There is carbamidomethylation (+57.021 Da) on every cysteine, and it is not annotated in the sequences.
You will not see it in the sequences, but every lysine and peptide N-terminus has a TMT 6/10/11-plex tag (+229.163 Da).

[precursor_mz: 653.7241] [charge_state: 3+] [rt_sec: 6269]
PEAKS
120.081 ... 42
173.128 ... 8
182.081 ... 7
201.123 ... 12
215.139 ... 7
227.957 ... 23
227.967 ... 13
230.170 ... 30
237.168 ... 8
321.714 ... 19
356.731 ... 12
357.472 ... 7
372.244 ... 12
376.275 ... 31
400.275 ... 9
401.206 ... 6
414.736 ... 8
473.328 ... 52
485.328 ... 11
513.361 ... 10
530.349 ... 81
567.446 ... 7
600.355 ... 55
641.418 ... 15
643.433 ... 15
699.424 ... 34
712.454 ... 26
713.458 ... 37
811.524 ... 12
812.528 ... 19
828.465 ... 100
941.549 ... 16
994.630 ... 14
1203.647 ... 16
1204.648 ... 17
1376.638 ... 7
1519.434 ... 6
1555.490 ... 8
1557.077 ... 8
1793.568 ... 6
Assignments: 376.275 -> y(1) +K, 473.328 -> y(2) +P, 237.168 -> y(2)^2, 530.349 -> y(3) +G, 643.433 -> y(4) +L, 372.244 -> b(2) +AA, 485.328 -> b(3) +I, 600.355 -> b(4) +D, 699.424 -> b(5) +V, 828.465 -> b(6) +E, 941.549 -> b(7) +I, 1203.647 -> b(9) +FD, 120.081 -> imm(F), 230.170 -> intact tag, 1204.648 -> b(9) iso1
Best hit: AAIDVEIFDLLGPK (0.99)
Calculated monoisotopic mass: 1958.1494 Da
Error: +0.5 ppm
Share of listed intensity explained: 63%
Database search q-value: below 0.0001
Measured neutral mass: 1958.150 Da

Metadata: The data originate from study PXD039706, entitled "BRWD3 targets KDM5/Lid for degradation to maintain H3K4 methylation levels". The sample comes from Drosophila melanogaster. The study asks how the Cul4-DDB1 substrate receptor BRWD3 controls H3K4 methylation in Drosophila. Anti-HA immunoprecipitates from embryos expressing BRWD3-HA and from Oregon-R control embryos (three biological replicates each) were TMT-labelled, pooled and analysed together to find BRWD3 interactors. Sample conditions: material: embryos; time: 18-24 h after egg laying; extract: anti-HA immunoprecipitation; mixed conditions: BRWD3-HA IP and Oregon-R control IP, 3 replicates each. The proteins had been digested by trypsin. The instrument was Orbitrap Fusion, and the fragmentation method was HCD.